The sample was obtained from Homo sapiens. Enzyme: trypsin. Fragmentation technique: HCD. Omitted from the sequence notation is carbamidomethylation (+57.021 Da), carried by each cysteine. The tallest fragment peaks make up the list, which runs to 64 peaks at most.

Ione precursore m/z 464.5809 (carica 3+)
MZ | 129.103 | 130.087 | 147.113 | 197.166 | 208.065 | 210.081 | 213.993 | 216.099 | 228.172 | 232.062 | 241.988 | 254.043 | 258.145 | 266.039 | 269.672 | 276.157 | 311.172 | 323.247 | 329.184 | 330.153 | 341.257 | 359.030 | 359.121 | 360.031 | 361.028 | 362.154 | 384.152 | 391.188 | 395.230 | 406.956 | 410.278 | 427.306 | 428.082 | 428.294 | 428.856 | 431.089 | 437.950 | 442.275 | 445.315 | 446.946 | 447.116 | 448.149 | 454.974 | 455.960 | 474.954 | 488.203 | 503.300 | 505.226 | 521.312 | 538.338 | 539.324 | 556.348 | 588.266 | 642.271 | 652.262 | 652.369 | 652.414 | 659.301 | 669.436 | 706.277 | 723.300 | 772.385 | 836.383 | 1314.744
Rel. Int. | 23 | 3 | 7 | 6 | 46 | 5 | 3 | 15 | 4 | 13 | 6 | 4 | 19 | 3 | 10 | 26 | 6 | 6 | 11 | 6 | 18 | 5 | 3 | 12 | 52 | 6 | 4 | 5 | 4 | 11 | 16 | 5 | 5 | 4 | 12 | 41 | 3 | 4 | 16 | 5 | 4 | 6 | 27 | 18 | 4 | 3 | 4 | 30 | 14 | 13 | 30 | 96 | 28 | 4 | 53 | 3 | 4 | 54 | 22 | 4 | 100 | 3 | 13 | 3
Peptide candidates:
1. KVISQIAM(+15.99)NDEK 99%
Formula: C58H102N16O21S
Calculated mass: 1390.7126 Da
Explained intensity: 65%
Species: Homo sapiens
Precursor neutral mass: 1390.721 Da
Annotated peaks:
147.113: y1
276.157: y2
391.188: y3
505.226: y4
652.262: y5
723.300: y6
362.154: y6²⁺
836.383: y7
228.172: b2
341.257: b3
428.294: b4
556.348: b5
669.436: b6
129.103: y1-H2O
130.087: y1-NH3
258.145: y2-H2O
488.203: y4-NH3
588.266: y5-CH4SO
659.301: y6-CH4SO
706.277: y6-NH3
330.153: y6-CH4SO²⁺
772.385: y7-CH4SO
323.247: b3-H2O
410.278: b4-H2O
538.338: b5-H2O
539.324: b5-NH3
269.672: b5-H2O²⁺
216.099: internal-SQ
311.172: internal-ISQ-H2O
329.184: internal-ISQ
359.121: internal-NDE
448.149: internal-AM(+15.99)ND